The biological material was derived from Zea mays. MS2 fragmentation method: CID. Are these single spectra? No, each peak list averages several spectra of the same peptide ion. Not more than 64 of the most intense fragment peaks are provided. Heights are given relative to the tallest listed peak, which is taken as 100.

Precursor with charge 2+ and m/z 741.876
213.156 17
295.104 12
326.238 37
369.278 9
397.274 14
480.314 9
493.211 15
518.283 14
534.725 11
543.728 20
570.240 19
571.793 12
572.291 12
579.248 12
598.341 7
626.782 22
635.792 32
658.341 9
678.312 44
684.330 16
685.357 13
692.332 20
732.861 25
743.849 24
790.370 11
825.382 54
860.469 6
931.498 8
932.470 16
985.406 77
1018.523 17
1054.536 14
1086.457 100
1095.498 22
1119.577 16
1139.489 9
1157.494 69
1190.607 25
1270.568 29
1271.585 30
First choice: VLLATC(+57.02)FC(+57.02)EITR, very strong
Elemental formula: C64H107N17O19S2; Calculated mass: 1481.7371 Da; Explained intensity: 75%; Stretches of unproven order: E9-R12
Annotated peaks:
213.156 17 b2
295.104 12 none
326.238 37 b3
369.278 9 a4
397.274 14 b4
480.314 9 b5-H2O
493.211 15 y7^2
518.283 14 y4
534.725 11 y8-H2O^2
543.728 20 y8^2
570.240 19 y9-H2O^2
571.793 12 none
572.291 12 none
579.248 12 y9^2
598.341 7 none
626.782 22 y10-H2O^2
635.792 32 y10^2
658.341 9 b6
678.312 44 y5
684.330 16 none
685.357 13 none
692.332 20 y11^2
732.861 25 prec-H2O^2
743.849 24 none
790.370 11 none
825.382 54 y6
860.469 6 none
931.498 8 none
932.470 16 none
985.406 77 y7
1018.523 17 none
1054.536 14 none
1086.457 100 y8
1095.498 22 none
1119.577 16 none
1139.489 9 y9-H2O
1157.494 69 y9
1190.607 25 none
1270.568 29 y10
1271.585 30 y10 M+1